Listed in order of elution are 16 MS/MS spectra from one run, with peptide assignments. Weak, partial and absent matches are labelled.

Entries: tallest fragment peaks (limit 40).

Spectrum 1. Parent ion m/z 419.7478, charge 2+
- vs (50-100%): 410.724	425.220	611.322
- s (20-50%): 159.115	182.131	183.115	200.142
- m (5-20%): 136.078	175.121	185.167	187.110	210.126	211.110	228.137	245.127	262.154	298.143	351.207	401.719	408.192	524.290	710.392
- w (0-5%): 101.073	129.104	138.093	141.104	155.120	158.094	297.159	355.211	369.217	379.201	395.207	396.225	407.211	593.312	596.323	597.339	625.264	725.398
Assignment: IQELHAK - 45%
Precursor neutral mass: 837.481 Da
Marked peaks: y3 = 355.211 | y5 = 597.339 | y6 = 725.398

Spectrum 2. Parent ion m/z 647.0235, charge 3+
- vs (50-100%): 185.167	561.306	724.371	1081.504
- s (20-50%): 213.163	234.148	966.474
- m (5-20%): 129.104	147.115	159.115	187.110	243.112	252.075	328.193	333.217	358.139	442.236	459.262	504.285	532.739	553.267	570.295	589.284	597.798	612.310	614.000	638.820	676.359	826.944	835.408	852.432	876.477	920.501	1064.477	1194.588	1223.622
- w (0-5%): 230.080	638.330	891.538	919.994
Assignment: VSVSTIKPSPSPDRGPEGK picked at isotope +1 - 90%
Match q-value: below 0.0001 | Precursor neutral mass: 1938.049 Da (M+1 peak) | Order not fixed by the main ion series: S4-I6, P8-G18
Marked peaks: y1-H2O = 129.104 | y1 = 147.115 | a2 = 159.115 | b2 = 187.110 | y12^2 = 612.310 | y13^2 = 676.359 | y16^2 = 826.944 | y17^2 = 876.477 | y18^2 = 919.994 | y18^2 M+1 = 920.501 | y12 = 1223.622

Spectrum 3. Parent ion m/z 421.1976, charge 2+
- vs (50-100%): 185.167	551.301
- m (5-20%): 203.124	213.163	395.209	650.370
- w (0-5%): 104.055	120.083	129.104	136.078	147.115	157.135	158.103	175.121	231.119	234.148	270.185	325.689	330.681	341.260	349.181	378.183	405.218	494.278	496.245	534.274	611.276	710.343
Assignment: MVDFN(deam)SK - 90%
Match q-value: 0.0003 | Precursor neutral mass: 840.381 Da | Order not fixed by the main ion series: F4-N5
Marked peaks: Imm-M = 104.055 | Imm-F = 120.083 | y1-H2O = 129.104 | y1 = 147.115 | a2 = 203.124 | b2 = 231.119 | y2 = 234.148 | y4 = 496.245 | y5 = 611.276 | y6 = 710.343

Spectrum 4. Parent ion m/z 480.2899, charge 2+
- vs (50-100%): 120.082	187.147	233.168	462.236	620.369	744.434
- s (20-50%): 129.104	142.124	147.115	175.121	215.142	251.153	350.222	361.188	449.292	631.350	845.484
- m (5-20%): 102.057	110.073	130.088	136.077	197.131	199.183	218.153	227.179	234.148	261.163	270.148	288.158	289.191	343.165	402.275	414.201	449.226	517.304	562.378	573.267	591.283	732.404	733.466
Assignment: ITINDIAAK picked at isotope +1 - 99%
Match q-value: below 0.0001 | Precursor neutral mass: 958.565 Da (M+1 peak) | Order not fixed by the main ion series: none
Marked peaks: y1-H2O = 129.104 | y1-NH3 = 130.088 | y1 = 147.115 | a2 = 187.147 | b2-H2O = 197.131 | b2 = 215.142 | y2 = 218.153 | y3 = 289.191 | IND internal = 343.165 | y4 = 402.275 | NDIA internal = 414.201 | y5 = 517.304 | y6 = 631.350 | y7 = 744.434 | y8 = 845.484

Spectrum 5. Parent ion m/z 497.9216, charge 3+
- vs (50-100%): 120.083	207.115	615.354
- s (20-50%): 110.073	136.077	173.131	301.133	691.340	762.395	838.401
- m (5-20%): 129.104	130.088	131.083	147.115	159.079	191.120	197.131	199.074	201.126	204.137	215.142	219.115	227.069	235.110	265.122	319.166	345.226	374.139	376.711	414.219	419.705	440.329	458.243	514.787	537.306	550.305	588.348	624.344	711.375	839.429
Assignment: EDFALYHPGGSIGK picked at isotope +1 - 99%
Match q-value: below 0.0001 | Protein match: KpsF/GutQ family sugar-phosphate isomerase (KII88_06150, A0AB35G057) | Precursor neutral mass: 1490.743 Da (M+1 peak) | Order not fixed by the main ion series: E1-F3, P8-I12
Marked peaks: Imm-H = 110.073 | Imm-F = 120.083 | y1-H2O = 129.104 | y1-NH3 = 130.088 | Imm-Y = 136.077 | y1 = 147.115 | SI-CO internal = 173.131 | FA-CO internal = 191.120 | SI internal = 201.126 | y2 = 204.137 | FA internal = 219.115 | b2-H2O = 227.069 | YH internal = 301.133 | b3-H2O = 374.139 | y8^2 = 376.711 | LYH internal = 414.219 | y9^2 = 458.243 | y10^2 = 514.787 | y11^2 = 550.305 | y7 = 615.354

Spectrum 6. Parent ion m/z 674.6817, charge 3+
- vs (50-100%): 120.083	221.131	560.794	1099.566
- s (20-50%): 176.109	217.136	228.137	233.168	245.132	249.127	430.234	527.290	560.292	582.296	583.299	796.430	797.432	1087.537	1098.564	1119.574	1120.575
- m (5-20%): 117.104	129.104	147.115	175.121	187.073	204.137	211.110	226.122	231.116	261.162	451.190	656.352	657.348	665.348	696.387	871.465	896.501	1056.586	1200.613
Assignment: unknown
Precursor neutral mass: 2021.023 Da

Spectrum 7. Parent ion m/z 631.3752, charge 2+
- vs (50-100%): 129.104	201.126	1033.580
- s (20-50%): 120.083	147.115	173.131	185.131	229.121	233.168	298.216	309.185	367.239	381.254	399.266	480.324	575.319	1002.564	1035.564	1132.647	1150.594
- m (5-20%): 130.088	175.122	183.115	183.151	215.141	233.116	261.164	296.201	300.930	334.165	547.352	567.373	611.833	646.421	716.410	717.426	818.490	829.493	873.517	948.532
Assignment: KVGFIEEGILR picked at isotope +1 - 60%
Precursor neutral mass: 1260.736 Da (M+1 peak)
Marked peaks: Imm-F = 120.083 | y1 = 175.122 | y7 = 829.493 | y9 = 1033.580 | y10 = 1132.647

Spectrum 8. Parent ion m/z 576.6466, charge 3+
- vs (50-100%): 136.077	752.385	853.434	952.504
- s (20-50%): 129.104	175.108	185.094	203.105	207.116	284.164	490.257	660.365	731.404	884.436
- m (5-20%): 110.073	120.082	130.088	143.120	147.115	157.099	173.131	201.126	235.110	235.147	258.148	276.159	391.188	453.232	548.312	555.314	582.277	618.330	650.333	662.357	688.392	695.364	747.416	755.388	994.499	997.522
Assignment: AYGIHQVDLAGIVDEK - 99%
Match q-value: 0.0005 | Protein match: Zinc-dependent alcohol dehydrogenase family protein (KII88_01880, A0AB35FY11) | Precursor neutral mass: 1726.918 Da | Order not fixed by the main ion series: A1-Y2, G3-I4, H5-D8, G11-I12
Marked peaks: Imm-H = 110.073 | y1-H2O = 129.104 | y1-NH3 = 130.088 | Imm-Y = 136.077 | y1 = 147.115 | a2 = 207.116 | b2 = 235.110 | y2-H2O = 258.148 | y2 = 276.159 | y3 = 391.188 | y4 = 490.257 | y6 = 660.365 | y12^2 = 662.357 | y7 = 731.404 | y14^2 = 747.416 | b7-NH3 = 752.385 | b8 = 884.436 | b9 = 997.522

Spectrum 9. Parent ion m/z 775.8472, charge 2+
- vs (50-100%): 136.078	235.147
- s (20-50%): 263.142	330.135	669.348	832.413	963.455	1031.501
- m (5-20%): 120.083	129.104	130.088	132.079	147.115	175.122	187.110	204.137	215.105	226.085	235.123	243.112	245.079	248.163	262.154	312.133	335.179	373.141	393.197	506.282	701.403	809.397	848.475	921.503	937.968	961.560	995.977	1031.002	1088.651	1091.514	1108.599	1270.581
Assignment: VDDEQMYYLMSR picked at isotope +1 - 99%
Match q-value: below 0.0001 | Precursor neutral mass: 1549.680 Da (M+1 peak) | Order not fixed by the main ion series: V1-D2
Marked peaks: Imm-Y = 136.078 | y1 = 175.122 | a2 = 187.110 | b2 = 215.105 | DE internal = 245.079 | y2 = 262.154 | b3 = 330.135 | DEQ internal = 373.141 | y3 = 393.197 | y4 = 506.282 | y5 = 669.348 | y6 = 832.413 | y7 = 963.455 | y8 = 1091.514

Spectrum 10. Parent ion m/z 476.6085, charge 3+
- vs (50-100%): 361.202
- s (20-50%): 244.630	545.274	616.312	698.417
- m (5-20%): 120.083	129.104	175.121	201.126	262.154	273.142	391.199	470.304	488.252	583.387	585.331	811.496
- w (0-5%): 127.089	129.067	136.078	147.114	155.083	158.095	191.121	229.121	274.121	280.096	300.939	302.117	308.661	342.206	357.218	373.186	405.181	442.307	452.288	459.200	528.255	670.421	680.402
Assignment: DLKIDLIAGPESR picked at isotope +1 - 99%
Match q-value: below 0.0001 | Precursor neutral mass: 1426.804 Da (M+1 peak) | Order not fixed by the main ion series: D1-L2
Marked peaks: GP-CO internal = 127.089 | AG internal = 129.067 | GP internal = 155.083 | y1-NH3 = 158.095 | y1 = 175.121 | a2 = 201.126 | b2 = 229.121 | y4^2 = 244.630 | y2 = 262.154 | y5^2 = 273.142 | y6^2 = 308.661 | IDL internal = 342.206 | b3 = 357.218 | y3-H2O = 373.186 | y3 = 391.199 | a4 = 442.307 | b4-H2O = 452.288 | b4 = 470.304 | y4 = 488.252 | y5 = 545.274 | b5 = 585.331 | y6 = 616.312 | a6 = 670.421 | b6-H2O = 680.402 | b6 = 698.417 | b7 = 811.496

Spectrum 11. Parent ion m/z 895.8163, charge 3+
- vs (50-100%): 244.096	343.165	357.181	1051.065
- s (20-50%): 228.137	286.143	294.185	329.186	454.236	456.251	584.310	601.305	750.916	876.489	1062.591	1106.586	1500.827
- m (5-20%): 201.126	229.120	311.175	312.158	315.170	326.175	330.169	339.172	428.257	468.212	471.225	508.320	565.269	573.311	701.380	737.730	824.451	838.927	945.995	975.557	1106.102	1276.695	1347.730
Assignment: IDGAVQPIDQFPQTTHVESITIFK picked at isotope +1 - 90%
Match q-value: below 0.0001 | Protein match: 23S rRNA (Uracil(1939)-C(5))-methyltransferase RlmD (rlmD, A0AB35G1W6) | Precursor neutral mass: 2684.427 Da (M+1 peak) | Order not fixed by the main ion series: I1-D2, P7-I8, D9-Q10, P12-I20, T21-I22, F23-K24
Marked peaks: a2 = 201.126 | VQ internal = 228.137 | b2 = 229.120 | DQ internal = 244.096 | b3 = 286.143 | y2 = 294.185 | ESI-H2O internal = 312.158 | PID internal = 326.175 | a4 = 329.186 | ESI internal = 330.169 | b4-H2O = 339.172 | DGAV internal = 343.165 | b4 = 357.181 | a5 = 428.257 | QPID internal = 454.236 | b5 = 456.251 | y4 = 508.320 | b6 = 584.310 | PIDQF internal = 601.305 | y13^2 = 750.916 | y14^2 = 824.451 | y16^2 = 945.995 | y18^2 = 1051.065 | y19-NH3^2 = 1106.586 | y13 = 1500.827

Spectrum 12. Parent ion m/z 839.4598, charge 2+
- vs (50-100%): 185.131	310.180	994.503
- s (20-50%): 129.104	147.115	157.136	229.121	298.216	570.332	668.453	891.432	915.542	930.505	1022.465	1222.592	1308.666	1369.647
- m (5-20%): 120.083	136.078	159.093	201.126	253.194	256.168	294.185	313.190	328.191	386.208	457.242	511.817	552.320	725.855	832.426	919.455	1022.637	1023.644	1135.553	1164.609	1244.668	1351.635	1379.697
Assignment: LAIAGSGLPEDM(ox)LVFK picked at isotope +1 - 98%
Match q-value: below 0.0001 | Protein match: Glycosyltransferase (KII88_00100, A0AB35FWZ0) | Precursor neutral mass: 1676.905 Da (M+1 peak) | Order not fixed by the main ion series: L1-A2, G5-S6, P9-V14
Marked peaks: Imm-F = 120.083 | y1-H2O = 129.104 | y1 = 147.115 | a2 = 157.136 | b2 = 185.131 | AIA internal = 256.168 | y2 = 294.185 | b3 = 298.216 | AIAG internal = 313.190 | b7-H2O = 552.320 | b7 = 570.332 | y8-CH4SO = 930.505 | y8 = 994.503 | y10 = 1164.609 | y12-CH4SO = 1244.668 | y12 = 1308.666 | y13 = 1379.697

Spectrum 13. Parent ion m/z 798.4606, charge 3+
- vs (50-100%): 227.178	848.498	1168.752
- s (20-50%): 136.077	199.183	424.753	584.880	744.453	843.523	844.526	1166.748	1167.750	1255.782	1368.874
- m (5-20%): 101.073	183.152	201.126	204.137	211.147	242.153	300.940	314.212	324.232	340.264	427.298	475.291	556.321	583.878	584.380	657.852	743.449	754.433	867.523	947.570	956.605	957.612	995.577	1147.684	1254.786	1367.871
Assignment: LSHIGFVLQSYSLVPYLTVQK picked at isotope +1 - 90%
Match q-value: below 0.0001 | Precursor neutral mass: 2392.360 Da (M+1 peak) | Order not fixed by the main ion series: L1-S2, H3-V7, S10-Y11, S12-L13, P15-L17, T18-K21
Marked peaks: Imm-Q = 101.073 | Imm-Y = 136.077 | b2 = 201.126 | LTV internal = 314.212 | y7^2 = 424.753 | y4 = 475.291 | b12-H2O^2 = 657.852 | b7 = 754.433 | y7 = 848.498 | b8 = 867.523 | y8 = 947.570 | b9 = 995.577 | y10 = 1147.684

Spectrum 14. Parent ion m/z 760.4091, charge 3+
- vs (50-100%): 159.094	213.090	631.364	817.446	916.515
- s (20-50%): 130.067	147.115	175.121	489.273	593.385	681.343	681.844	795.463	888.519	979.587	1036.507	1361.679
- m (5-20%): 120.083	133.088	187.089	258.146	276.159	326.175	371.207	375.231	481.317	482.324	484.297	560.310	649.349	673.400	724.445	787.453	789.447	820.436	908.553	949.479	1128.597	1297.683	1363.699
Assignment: RVDLFWVPDLSEM(ox)LANVEK picked at isotope +2 - 90%
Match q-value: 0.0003 | Precursor neutral mass: 2278.205 Da (M+2 peak) | Order not fixed by the main ion series: R1-D3, P8-D9
Marked peaks: Imm-F = 120.083 | y1 = 147.115 | Imm-W = 159.094 | PD internal = 213.090 | y2-H2O = 258.146 | y2 = 276.159 | PDL internal = 326.175 | b3 = 371.207 | y3 = 375.231 | b4 = 484.297 | y4 = 489.273 | y5 = 560.310 | b5 = 631.364 | y6 = 673.400 | y12^2 = 681.343 | y12^2 M+1 = 681.844 | a6 = 789.447 | b6 = 817.446 | y7 = 820.436 | a7 = 888.519 | b7 = 916.515 | y8 = 949.479 | y9 = 1036.507 | b9 = 1128.597 | y12-CH4SO = 1297.683 | y12 = 1361.679

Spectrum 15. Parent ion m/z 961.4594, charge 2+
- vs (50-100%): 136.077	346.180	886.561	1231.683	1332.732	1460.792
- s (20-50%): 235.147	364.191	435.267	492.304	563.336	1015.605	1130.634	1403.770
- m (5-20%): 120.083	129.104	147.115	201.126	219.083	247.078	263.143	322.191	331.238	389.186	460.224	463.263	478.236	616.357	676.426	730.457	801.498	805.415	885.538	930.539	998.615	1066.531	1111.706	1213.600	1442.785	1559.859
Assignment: DMFNSIFNFSQQDLSK picked at isotope +1 - 75%
Precursor neutral mass: 1920.904 Da (M+1 peak)
Marked peaks: Imm-F = 120.083 | y1-H2O = 129.104 | y1 = 147.115 | a2 = 219.083 | b2 = 247.078 | y7 = 805.415 | y9 = 1066.531 | y10 = 1213.600

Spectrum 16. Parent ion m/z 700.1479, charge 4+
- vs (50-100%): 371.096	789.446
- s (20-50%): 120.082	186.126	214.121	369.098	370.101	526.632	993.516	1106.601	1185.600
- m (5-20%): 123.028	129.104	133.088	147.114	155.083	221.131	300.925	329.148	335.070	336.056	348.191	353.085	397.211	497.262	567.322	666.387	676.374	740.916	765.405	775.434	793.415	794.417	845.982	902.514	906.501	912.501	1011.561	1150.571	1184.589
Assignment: VKDFGAFVEILPGIEGLVHVSQISNK picked at isotope +1 - 90%
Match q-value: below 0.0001 | Protein match: 30S ribosomal protein S1 (rpsA, A0AB35G0T7) | Precursor neutral mass: 2796.562 Da (M+1 peak) | Order not fixed by the main ion series: V1-F7, V8-E9, G13-L17, S21-I23, S24-N25
Marked peaks: Imm-F = 120.082 | y1-H2O = 129.104 | y1 = 147.114 | PG internal = 155.083 | y3 = 348.191 | PGIE internal = 397.211 | b9^2 = 497.262 | y15^3 = 526.632 | PGIEGL internal = 567.322 | y6 = 676.374 | y14^2 = 740.916 | b7 = 765.405 | y7 = 775.434 | y15^2 = 789.446 | y16^2 = 845.982 | y8 = 912.501 | b9 = 993.516 | y9 = 1011.561 | b10 = 1106.601

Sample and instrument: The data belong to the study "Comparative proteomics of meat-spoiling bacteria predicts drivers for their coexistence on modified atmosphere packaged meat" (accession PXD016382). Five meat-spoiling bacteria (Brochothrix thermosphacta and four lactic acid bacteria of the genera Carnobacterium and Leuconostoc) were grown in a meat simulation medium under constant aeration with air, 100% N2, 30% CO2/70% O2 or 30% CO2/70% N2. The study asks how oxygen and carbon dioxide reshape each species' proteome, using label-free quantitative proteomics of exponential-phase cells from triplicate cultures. Conditions of this sample: material: bacterial cells; medium: meat simulation medium; time: exponential growth phase. Digestion was done with trypsin. Mass spectrometer Q Exactive HF-X, fragmentation HCD.